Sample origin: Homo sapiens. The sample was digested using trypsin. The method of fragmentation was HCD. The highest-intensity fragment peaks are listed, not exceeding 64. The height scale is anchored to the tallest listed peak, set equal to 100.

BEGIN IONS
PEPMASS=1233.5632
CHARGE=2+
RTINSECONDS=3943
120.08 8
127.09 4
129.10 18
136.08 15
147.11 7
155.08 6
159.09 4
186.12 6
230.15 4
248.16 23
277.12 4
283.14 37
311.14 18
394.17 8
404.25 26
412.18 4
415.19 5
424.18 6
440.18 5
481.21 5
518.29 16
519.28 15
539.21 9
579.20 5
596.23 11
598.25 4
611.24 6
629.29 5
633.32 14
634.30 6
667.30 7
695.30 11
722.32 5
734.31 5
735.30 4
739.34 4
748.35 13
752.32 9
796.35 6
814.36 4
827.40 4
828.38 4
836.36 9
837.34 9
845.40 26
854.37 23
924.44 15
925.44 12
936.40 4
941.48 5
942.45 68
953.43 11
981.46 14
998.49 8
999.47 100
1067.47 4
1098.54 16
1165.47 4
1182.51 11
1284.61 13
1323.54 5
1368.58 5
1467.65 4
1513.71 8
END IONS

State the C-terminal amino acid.
Lysine, symbol K.

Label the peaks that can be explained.
120.08  imm. F
127.09  int. GP-CO
129.10  y1-H2O
136.08  imm. Y
147.11  y1
155.08  int. GP
159.09  imm. W
186.12  int. GK
230.15  y2-H2O
248.16  y2
277.12  int. FE
283.14  a2
311.14  b2
404.25  y4
412.18  a3
415.19  int. NGKD
424.18  int. PPND
440.18  b3
519.28  y5
539.21  int. PPNDN[Deamidated]
596.23  int. PPNDN[Deamidated]G
598.25  int. PNDN[Deamidated]GV
611.24  b5
634.30  y6
722.32  b6-NH3
739.34  b6
748.35  y7
827.40  y8-H2O
828.38  y8-NH3
836.36  b7-H2O
837.34  b7-NH3
845.40  y8
854.37  b7
924.44  y9-H2O
925.44  y9-NH3
936.40  b8-NH3
942.45  y9
953.43  b8
981.46  y10-H2O
999.47  y10
1067.47  b9
1098.54  y11
1165.47  b10-NH3
1182.51  b10
1284.61  y12
1368.58  b11
1467.65  b12

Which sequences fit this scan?
YFENGKDVNDWVGPPNDN[Deamidated]GVTK, probability 90%; else YFENGKDVNDWVGPPN[Deamidated]DNGVTK, probability 10%
The peaks do not settle the modification site.

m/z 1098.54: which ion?
The m/z 1098.54 peak is y11, meaning the last 11 residues (VGPPNDNGVTK), charge 1+.

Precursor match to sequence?
Calculation gives m/z 1233.5640, hence an error of -0.7 ppm.

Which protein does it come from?
Alpha-amylase 1A (AMY1A, P0DUB6), residues 362 to 383 (other genes whose proteins hold it: 2).